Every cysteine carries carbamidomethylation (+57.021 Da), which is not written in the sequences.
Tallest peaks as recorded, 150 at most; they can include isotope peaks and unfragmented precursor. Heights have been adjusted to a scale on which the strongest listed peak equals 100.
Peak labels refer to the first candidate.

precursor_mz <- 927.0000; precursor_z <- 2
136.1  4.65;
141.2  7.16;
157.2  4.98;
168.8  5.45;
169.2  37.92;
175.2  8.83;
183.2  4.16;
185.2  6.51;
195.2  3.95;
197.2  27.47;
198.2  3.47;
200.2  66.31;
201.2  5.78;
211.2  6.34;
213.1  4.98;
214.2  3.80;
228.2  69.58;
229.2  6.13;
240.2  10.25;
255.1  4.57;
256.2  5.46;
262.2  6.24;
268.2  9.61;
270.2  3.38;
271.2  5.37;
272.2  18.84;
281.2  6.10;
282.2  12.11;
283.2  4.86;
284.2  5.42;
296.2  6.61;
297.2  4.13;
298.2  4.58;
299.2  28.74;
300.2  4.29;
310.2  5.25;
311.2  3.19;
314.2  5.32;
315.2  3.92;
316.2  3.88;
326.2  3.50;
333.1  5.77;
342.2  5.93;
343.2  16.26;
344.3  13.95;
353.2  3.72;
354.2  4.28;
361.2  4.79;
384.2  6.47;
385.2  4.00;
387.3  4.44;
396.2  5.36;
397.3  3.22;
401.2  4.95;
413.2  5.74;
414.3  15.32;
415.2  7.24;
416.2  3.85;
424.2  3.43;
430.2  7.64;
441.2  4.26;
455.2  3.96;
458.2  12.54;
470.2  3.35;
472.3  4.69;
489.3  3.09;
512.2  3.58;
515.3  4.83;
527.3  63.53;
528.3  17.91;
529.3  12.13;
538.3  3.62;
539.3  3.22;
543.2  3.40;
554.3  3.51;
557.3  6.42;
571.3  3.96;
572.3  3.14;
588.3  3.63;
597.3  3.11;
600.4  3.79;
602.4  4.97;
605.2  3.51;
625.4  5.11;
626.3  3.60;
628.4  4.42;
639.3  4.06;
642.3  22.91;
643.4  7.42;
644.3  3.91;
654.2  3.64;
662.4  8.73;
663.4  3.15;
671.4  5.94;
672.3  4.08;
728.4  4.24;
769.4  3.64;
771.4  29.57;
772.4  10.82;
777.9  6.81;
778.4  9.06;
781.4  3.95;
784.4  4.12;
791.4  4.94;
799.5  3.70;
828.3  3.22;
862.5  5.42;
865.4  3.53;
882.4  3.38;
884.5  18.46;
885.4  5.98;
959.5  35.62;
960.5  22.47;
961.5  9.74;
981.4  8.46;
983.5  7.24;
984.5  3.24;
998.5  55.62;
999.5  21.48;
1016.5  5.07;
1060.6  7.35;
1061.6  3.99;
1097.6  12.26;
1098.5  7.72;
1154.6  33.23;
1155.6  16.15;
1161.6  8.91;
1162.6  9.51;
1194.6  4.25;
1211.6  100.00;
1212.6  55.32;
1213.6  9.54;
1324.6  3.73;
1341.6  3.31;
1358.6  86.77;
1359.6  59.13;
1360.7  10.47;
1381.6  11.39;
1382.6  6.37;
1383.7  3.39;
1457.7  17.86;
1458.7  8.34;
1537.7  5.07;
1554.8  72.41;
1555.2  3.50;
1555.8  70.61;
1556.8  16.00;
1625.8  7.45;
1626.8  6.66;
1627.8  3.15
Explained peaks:
157.2 y1-H2O
175.2 y1
200.2 a2
228.2 b2
255.1 y2-NH3
271.2 a3
272.2 y2
281.2 b3-H2O
282.2 b3-NH3
299.2 b3
326.2 y3-NH3
343.2 y3
414.3 y4
527.3 y5
528.3 y5 13C
642.3 y6 or b6
671.4 a7
728.4 a8
771.4 y7
772.4 y7 13C
778.4 y15²⁺
884.5 y8
885.4 y8 13C
981.4 y9-NH3
998.5 y9
999.5 y9 13C
1097.6 y10
1098.5 y10 13C
1154.6 y11
1155.6 y11 13C
1211.6 y12
1212.6 y12 13C
1341.6 y13-NH3
1358.6 y13
1359.6 y13 13C
1457.7 y14
1458.7 y14 13C
1554.8 y15
1625.8 y16
1626.8 y16 13C
Putative peptide: NIAPVFGGVNLEDIAAPR
Confidence in the match: 99%
Elemental formula: C83H133N23O25; Mass error: +0.6 ppm; Bond coverage: 15 of 17; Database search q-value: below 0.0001; Organism: Trichodesmium erythraeum; Residues the ladder does not order: N1-I2, E12-D13

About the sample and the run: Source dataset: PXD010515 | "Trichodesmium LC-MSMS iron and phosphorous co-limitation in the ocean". Species sampled: Trichodesmium erythraeum IMS101. Conditions of this sample: strain: IMS101. Digestion: trypsin. What were the spectra measured on? Orbitrap Fusion. Fragment masses are of low resolution, good to about 0.5 m/z.